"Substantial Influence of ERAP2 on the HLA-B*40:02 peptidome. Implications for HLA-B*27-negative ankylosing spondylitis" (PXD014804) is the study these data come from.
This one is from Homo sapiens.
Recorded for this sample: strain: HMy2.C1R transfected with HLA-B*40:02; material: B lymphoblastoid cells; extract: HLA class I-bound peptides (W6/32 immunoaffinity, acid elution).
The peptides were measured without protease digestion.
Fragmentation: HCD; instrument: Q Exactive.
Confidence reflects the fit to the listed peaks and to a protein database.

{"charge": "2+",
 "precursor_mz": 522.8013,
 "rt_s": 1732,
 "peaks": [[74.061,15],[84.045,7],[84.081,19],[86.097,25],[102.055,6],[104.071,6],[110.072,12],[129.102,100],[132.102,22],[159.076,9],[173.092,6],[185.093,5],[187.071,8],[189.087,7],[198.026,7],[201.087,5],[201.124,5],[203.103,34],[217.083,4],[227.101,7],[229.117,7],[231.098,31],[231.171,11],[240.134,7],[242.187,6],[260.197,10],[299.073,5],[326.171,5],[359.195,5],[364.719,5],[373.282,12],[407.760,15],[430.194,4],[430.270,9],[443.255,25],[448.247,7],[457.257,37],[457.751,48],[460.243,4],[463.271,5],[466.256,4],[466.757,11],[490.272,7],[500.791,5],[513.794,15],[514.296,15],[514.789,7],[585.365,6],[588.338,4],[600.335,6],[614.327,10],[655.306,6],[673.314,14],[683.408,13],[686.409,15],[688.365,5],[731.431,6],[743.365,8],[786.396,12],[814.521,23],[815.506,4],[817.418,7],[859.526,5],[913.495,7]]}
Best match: TEKTKPEVL, probability 99%
Mods: none | Elemental formula: C46H81N11O16 | Precursor mass error: +1.7 ppm | Protein match: Filamin-A-interacting protein 1 (FILIP1, Q7Z7B0) | Organism: Homo sapiens | Neutral mass: 1043.588 Da | Residues whose order the peaks leave open: T1-E2, P6-E7
Annotated peaks: a1 (74.061), E-H2O immonium (84.045), K-NH3 immonium (84.081), L/I immonium (86.097), E immonium (102.055), y1 (132.102), a2 (203.103), b2 (231.098), y2 (231.171), internal PEV (326.171), b3 (359.195), y7^2+ (407.760), b8-H2O^2+ (448.247), y4 (457.257), b4 (460.243), y8-H2O^2+ (463.271), p-H2O^2+ (513.794), p-NH3^2+ (514.296), y5 (585.365), b5 (588.338), y6 (686.409), b8 (913.495)